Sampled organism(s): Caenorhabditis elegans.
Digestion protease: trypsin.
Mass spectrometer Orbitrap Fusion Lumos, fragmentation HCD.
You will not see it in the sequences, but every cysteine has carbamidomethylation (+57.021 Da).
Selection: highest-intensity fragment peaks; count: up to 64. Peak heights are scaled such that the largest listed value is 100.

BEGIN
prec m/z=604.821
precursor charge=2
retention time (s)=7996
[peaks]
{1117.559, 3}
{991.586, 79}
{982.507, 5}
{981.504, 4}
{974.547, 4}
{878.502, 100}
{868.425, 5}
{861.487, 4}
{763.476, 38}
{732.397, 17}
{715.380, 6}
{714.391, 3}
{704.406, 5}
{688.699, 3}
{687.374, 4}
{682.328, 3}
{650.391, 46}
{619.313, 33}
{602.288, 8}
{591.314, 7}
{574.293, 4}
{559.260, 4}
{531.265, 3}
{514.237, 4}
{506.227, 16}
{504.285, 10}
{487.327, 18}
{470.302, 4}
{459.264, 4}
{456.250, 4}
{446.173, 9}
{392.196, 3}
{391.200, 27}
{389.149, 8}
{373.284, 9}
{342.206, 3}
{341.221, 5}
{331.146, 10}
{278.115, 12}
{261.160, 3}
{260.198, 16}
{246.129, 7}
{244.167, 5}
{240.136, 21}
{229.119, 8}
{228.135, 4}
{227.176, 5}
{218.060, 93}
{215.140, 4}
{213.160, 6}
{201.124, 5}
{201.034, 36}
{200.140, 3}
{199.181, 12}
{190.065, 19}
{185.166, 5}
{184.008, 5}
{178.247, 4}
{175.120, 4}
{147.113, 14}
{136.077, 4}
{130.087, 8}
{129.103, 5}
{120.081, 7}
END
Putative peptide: GCLDIYNLIK 99%
Formula: C54H89N13O16S
Backbone bonds with an ion: 8 of 9
From protein: DUF19 domain-containing protein (nspg-9, O17954)
Protein positions: 95-104
Taxon: Caenorhabditis elegans
Order not shown by the fragments: G1-C2
Assigned peaks: y1-18 = 129.103, y1-17 = 130.087, immonium Y = 136.077, y1 = 147.113, a2 = 190.065, int(LI-28) = 199.181, int(NL-28) = 200.140, int(LD-28) = 201.124, b2 = 218.060, int(LI) = 227.176, int(NL) = 228.135, int(LD) = 229.119, y2 = 260.198, int(YN) = 278.115, b3 = 331.146, int(NLI) = 341.221, int(LDI) = 342.206, y3 = 373.284, int(CLD) = 389.149, int(IYN) = 391.200, b4 = 446.173, y4-17 = 470.302, y4 = 487.327, int(IYNL) = 504.285, int(DIYN) = 506.227, a5 = 531.265, b5 = 559.260, y5 = 650.391, y6 = 763.476, y7 = 878.502, y8 = 991.586